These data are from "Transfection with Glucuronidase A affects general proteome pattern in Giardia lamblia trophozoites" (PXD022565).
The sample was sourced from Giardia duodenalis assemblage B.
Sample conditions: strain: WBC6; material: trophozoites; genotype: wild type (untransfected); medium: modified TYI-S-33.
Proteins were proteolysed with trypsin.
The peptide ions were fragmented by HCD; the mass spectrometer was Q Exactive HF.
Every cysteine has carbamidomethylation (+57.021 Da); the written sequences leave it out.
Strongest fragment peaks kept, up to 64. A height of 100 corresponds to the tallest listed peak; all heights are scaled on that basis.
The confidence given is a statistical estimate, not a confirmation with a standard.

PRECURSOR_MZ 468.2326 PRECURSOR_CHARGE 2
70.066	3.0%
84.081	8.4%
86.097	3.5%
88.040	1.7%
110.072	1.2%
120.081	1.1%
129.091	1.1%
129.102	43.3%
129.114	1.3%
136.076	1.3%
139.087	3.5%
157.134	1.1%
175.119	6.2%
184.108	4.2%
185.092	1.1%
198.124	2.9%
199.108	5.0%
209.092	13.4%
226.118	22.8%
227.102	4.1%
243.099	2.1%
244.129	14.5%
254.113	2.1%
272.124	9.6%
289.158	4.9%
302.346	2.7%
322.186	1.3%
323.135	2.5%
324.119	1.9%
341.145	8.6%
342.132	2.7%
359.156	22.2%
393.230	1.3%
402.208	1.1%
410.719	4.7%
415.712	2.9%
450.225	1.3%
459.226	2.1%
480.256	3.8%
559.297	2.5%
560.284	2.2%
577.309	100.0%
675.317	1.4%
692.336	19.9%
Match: DKDPSAFR (confident, 99%)
PTMs: none
Calculated mass: 934.4508 Da
Intensity explained: 72%
Bonds covered: 7 of 7
Observed mass: 934.451 Da
Assigned peaks: 175.12 (y1), 322.19 (y2), 480.26 (y4), 577.31 (y5), 289.16 (y5(2+)), 692.34 (y6), 410.72 (y7(2+)), 244.13 (b2), 359.16 (b3), 272.12 (b5(2+)), 559.30 (y5-H2O), 560.28 (y5-NH3), 402.21 (y7-NH3(2+)), 226.12 (b2-H2O), 227.10 (b2-NH3), 341.15 (b3-H2O), 342.13 (b3-NH3), 88.04 (a1), 459.23 (precursor-H2O(2+)), 185.09 (internal-PS), 70.07 (imm(P)), 84.08 (imm(K-NH3)), 120.08 (imm(F)), 129.11 (imm(R))